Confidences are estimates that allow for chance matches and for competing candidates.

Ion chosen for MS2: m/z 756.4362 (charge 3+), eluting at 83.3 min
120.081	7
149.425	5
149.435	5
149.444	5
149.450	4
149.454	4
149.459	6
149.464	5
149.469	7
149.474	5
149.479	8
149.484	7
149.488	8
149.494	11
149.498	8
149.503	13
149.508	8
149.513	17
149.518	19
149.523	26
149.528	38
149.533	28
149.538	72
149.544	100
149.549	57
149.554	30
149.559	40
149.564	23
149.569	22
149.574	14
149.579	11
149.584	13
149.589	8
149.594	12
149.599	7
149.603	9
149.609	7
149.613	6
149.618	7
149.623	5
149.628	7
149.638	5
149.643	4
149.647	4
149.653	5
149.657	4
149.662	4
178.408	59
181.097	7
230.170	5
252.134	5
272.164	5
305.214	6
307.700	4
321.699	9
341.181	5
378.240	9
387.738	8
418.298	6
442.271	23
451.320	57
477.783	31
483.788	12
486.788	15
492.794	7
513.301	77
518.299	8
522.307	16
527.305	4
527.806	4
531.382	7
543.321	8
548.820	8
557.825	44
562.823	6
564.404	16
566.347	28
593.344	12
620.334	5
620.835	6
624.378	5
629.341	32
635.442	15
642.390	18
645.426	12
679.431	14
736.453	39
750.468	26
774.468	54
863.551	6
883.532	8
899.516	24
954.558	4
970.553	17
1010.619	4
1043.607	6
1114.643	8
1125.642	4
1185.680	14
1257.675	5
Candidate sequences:
1. (+304.21)-HTVLQTSADFIDALK(+304.21) | 99%
Mods: a TMTpro tag on the N-terminus and a TMTpro tag on K15
Molecular formula: C90[13C]14H169N21[15N]4O30
Explained intensity: 20%
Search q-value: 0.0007
Taxon: Homo sapiens
Peptide ends: one end was not made by the enzyme
Order not fixed by the main ion series: S7-A8
Peaks accounted for: 451.320 y1; 564.404 y2; 635.442 y3; 750.468 y4; 863.551 y5; 1010.619 y6; 1125.642 y7; 442.271 b1; 543.321 b2; 272.164 b2^2; 642.390 b3; 321.699 b3^2; 378.240 b4^2; 883.532 b5; 492.794 b6^2; 1257.675 b9; 629.341 b9^2; 624.378 b3-H2O; 483.788 b6-H2O^2; 527.305 b7-H2O^2; 562.823 b8-H2O^2; 620.334 b9-H2O^2; 620.835 b9-NH3^2; 120.081 F immonium; 305.214 intact tag; 527.806 b7-H2O^2 iso1

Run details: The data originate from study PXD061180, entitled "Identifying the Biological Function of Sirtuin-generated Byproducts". Species of origin: Homo sapiens. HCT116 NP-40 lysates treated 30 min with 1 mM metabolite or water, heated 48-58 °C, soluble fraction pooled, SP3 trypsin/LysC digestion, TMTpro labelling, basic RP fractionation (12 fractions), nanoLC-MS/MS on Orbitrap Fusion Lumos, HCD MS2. Sample details: strain: HCT116; material: cell lysate; extract: soluble fraction after 48-58 °C heat gradient; multiplexed treatments: water control, O-acetyl-ADP-ribose, ADP-ribose, nicotinamide, NAD, AMP (1 mM each). The proteins had been digested by trypsin. MS/MS on Orbitrap Fusion Lumos, fragmentation by HCD.